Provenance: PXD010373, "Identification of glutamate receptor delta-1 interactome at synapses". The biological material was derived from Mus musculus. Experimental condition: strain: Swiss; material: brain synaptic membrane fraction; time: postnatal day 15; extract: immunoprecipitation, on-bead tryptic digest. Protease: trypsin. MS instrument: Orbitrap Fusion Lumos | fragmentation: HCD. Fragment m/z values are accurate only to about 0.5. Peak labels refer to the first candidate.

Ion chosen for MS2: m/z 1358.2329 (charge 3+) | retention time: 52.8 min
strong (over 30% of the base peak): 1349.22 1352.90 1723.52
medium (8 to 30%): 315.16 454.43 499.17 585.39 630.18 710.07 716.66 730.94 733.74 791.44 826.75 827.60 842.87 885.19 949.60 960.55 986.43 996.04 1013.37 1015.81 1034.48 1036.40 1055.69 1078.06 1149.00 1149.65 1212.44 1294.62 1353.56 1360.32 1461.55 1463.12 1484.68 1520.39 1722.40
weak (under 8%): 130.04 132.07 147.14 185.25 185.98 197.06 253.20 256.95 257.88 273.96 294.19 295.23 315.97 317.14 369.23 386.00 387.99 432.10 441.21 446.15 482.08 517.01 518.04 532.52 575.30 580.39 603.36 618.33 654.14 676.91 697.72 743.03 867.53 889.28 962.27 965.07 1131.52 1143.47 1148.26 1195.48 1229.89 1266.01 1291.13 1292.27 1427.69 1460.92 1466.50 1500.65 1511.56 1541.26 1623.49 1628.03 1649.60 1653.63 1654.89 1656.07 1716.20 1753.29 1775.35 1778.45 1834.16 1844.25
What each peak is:
y1 147.14
y5 618.33
y9 1034.48
y10 1149.65
y10^2+ 575.30
y13 1466.50
y13^2+ 733.74
y15^2+ 826.75
y18^2+ 1013.37
y19^2+ 1078.06
y30^2+ 1722.40
b4 387.99
b5 517.01
b6 630.18
b15^2+ 842.87
b27^2+ 1520.39
b29^2+ 1628.03
y1-NH3 130.04
y10-H2O 1131.52
b5-H2O 499.17
b18-H2O^2+ or b18-NH3^2+ 1015.81
Candidate: MAGQEIPEEGREVEEFSEEEDADDSDDSEAEKQSQK (prob. 0.90)
Chemical formula: C163H250N44O76S; Theoretical neutral mass: 4071.6771 Da; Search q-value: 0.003; From protein: WW domain-binding protein 11 (Wbp11, Q923D5); Residues: 337-372; Neutral mass: 4071.677 Da